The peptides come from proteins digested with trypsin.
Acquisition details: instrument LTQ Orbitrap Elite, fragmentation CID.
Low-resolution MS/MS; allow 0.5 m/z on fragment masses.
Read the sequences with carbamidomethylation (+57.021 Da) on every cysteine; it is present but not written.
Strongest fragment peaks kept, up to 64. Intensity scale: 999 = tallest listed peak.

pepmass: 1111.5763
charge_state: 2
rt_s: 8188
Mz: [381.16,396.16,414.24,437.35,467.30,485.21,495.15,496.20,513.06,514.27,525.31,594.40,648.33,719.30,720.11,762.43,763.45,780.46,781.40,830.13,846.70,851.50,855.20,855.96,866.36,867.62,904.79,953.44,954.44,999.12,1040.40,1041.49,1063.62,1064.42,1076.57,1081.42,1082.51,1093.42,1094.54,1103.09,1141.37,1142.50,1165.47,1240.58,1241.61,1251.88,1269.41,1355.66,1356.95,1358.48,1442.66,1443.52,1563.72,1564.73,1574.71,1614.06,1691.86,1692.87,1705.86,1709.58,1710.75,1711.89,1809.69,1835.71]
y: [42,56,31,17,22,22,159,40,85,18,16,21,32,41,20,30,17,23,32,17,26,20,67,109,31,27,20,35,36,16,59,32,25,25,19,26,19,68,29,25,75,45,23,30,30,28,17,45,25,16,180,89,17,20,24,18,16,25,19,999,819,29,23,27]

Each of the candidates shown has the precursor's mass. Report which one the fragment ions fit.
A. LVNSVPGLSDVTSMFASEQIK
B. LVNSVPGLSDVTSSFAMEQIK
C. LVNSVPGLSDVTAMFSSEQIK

B; LVNSVPGLSDVTSSFAMEQIK. Counting the matched b and y ions gives 16 for A, 21 for B and 14 for C.

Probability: 0.99
Fragment matches: 1709.58 y16, 1710.75 y16 isotope, 1442.66 y13, 495.15 b5-H2O, 1443.52 y13 isotope, 513.06 b5, 1141.37 y10, 1040.40 y9, 396.16 b4-H2O, 1142.50 y10 isotope, 1355.66 y12, 719.30 y6, 954.44 a10, 953.44 y8, 648.33 y5, 1041.49 y9 isotope, 414.24 b4, 866.36 y7, 762.43 b8-H2O, 1241.61 a13, 1240.58 y11, 867.62 b9, 1081.42 b11, 1063.62 b11-H2O, 1692.87 y16-NH3, 1574.71 b16, 780.46 b8, 1165.47 b12-NH3, 485.21 a5, 904.79 y17++, 720.11 y6 isotope, 1705.86 b17, 1082.51 b11 isotope, 1691.86 y16-H2O